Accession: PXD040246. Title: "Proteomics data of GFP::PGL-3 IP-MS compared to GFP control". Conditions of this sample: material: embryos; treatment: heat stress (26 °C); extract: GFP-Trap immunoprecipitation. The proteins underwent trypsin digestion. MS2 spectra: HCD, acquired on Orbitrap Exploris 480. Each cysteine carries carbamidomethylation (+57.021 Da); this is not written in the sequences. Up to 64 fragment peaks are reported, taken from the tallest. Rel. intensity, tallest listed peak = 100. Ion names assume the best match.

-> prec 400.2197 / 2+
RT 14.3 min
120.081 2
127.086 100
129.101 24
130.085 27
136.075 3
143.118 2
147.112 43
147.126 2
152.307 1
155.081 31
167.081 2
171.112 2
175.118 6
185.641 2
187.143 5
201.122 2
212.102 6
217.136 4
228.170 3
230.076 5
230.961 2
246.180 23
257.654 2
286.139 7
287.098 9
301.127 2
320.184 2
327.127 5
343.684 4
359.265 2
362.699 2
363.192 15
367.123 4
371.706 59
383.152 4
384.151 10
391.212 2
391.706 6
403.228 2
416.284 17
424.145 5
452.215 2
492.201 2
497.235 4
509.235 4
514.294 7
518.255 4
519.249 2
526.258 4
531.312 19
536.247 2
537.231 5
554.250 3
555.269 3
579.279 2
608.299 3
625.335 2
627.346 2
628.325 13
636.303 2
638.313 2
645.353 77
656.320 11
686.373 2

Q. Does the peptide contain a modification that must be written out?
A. The answer is no.

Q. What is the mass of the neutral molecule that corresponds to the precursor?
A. Neutral mass: 798.425 Da; formula: (m/z − 1.00728) × 2.

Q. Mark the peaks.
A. a2 (127.086), y1-H2O (129.101), y1-NH3 (130.085), internal-GL-CO (143.118), y1 (147.112), b2 (155.081), internal-GL (171.112), internal-PN (212.102), y2-H2O (228.170), internal-ND (230.076), y2 (246.180), internal-DGL (286.139), internal-NDG (287.098), internal-PND (327.127), y3 (359.265), y7-H2O^2 (362.699), y7-NH3^2 (363.192), b4-NH3 (367.123), y7^2 (371.706), b4 (384.151), precursor-H2O^2 (391.212), precursor-NH3^2 (391.706), y4 (416.284), b5-NH3 (424.145), internal-PNDGL (497.235), a6 (526.258), y5 (531.312), b6-H2O (536.247), b6-NH3 (537.231), b6 (554.250), y6-H2O (627.346), y6-NH3 (628.325), y6 (645.353)

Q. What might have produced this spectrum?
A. GPNDGLVK (firm)